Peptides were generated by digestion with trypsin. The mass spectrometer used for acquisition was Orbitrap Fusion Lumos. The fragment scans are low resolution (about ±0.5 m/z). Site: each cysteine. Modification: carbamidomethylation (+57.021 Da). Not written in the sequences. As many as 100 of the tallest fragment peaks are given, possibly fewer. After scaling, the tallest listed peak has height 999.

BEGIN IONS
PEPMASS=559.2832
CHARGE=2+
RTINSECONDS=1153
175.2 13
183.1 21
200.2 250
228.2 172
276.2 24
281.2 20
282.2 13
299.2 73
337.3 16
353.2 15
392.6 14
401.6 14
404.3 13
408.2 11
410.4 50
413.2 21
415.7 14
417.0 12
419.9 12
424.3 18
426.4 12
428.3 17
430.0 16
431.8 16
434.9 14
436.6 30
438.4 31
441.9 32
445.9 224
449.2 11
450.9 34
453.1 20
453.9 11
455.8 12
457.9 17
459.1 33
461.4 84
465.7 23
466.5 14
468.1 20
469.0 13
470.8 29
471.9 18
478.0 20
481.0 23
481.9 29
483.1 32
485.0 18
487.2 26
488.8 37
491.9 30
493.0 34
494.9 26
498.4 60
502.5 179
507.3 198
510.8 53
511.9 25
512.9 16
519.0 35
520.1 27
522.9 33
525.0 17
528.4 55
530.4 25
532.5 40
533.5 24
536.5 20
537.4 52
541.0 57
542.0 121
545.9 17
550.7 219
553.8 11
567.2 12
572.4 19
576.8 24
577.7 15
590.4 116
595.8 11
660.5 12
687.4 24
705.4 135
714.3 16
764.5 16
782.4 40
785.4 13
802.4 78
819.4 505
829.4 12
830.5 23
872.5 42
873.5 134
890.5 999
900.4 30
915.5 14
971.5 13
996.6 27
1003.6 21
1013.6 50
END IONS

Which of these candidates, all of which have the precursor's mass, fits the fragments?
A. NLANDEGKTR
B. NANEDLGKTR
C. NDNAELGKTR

Answer: A, NLANDEGKTR.

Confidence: firm, 99%
Assignments: 200.2 a2+ | 228.2 b2+ | 276.2 y2+ | 281.2 b3-H2O+ | 299.2 b3+ | 413.2 b4+ | 445.9 y8++ | 461.4 y4+ | 502.5 y9++ | 528.4 b5+ | 550.7 precursor-H2O++ | 590.4 y5+ | 687.4 y6-H2O+ | 705.4 y6+ | 802.4 y7-NH3+ | 819.4 y7+ | 872.5 y8-H2O+ | 873.5 y8-NH3+ | 890.5 y8+ | 1003.6 y9+